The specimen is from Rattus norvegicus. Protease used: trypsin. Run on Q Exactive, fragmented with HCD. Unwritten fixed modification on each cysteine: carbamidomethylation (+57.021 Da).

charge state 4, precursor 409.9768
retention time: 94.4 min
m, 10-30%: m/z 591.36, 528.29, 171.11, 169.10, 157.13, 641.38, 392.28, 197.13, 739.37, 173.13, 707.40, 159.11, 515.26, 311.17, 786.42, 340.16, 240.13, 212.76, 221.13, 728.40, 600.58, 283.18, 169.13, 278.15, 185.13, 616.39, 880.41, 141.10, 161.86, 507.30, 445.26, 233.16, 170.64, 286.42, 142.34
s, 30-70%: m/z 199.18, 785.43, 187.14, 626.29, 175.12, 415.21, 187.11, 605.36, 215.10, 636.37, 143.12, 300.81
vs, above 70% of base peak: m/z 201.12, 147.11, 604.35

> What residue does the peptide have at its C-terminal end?
Lysine, written K.

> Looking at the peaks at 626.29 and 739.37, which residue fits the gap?
A gap of 113.08 fits leucine or isoleucine (L/I), residue mass 113.08.

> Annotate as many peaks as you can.
147.11 y1 +K
278.15 y2 +M
415.21 y3 +H
528.29 y4 +I
641.38 y5 +L
728.40 y6 +S
785.43 y7 +G
340.16 b3 +TTH
626.29 b6 +TGQ
739.37 b7 +I

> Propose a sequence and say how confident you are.
TTHTGQILGSLIHMK, 0.99

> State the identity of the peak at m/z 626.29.
The peak at m/z 626.29 belongs to b6, i.e. the first 6 residues (TTHTGQ), charge 1+.

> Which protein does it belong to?
Carboxylic ester hydrolase (Ces2h, Q32Q55), residues 34 to 48.

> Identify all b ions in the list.
b3, b6 and b7.